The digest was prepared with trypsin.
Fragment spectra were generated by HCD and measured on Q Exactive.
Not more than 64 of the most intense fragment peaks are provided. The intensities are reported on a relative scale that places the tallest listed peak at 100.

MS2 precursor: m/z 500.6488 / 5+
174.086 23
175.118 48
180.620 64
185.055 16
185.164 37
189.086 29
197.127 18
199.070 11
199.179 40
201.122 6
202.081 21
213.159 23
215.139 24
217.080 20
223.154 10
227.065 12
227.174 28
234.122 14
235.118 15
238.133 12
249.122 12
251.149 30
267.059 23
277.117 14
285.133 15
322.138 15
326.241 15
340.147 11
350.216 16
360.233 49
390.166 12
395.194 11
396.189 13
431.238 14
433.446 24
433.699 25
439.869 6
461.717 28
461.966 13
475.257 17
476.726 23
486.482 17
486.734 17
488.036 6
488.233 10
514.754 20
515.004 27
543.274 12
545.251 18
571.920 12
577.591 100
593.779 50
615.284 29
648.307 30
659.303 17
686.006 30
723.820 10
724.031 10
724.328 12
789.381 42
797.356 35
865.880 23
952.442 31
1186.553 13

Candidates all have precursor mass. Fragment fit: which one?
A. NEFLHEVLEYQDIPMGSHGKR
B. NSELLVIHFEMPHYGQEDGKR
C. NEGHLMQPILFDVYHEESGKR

Answer: B (NSELLVIHFEMPHYGQEDGKR). For the b and y ions, the match counts are 3 for A, 23 for B and 3 for C.

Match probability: 99%
Labelled peaks: y(1) +R at 175.118; y(3) +GK at 360.233; y(3)^2 at 180.620; y(4) +D at 475.257; y(4)^2 at 238.133; y(7) +GQE at 789.381; y(7)^2 at 395.194; y(8) +Y at 952.442; y(8)^2 at 476.726; y(9)^2 +H at 545.251; y(10) +P at 1186.553; y(10)^2 at 593.779; y(10)^3 at 396.189; y(11)^2 +M at 659.303; y(11)^3 at 439.869; y(12)^2 +E at 723.820; y(13)^2 +F at 797.356; y(14)^2 +H at 865.880; y(14)^3 at 577.591; y(15)^3 +I at 615.284; y(16)^3 +V at 648.307; y(17)^3 +L at 686.006; b(2) +NS at 202.081; b(2)-NH3 at 185.055; a(2) at 174.086; int LV-CO at 185.164; int SE-CO at 189.086; int SE-H2O at 199.070; int LL-CO at 199.179; int LV at 213.159; int SE at 217.080; int IH-CO at 223.154; int LL at 227.174; int PH at 235.118; int FE-CO at 249.122; int IH at 251.149; int FE at 277.117; int HF at 285.133; int LLV at 326.241; int VIH at 350.216; y(12)^2+i at 724.328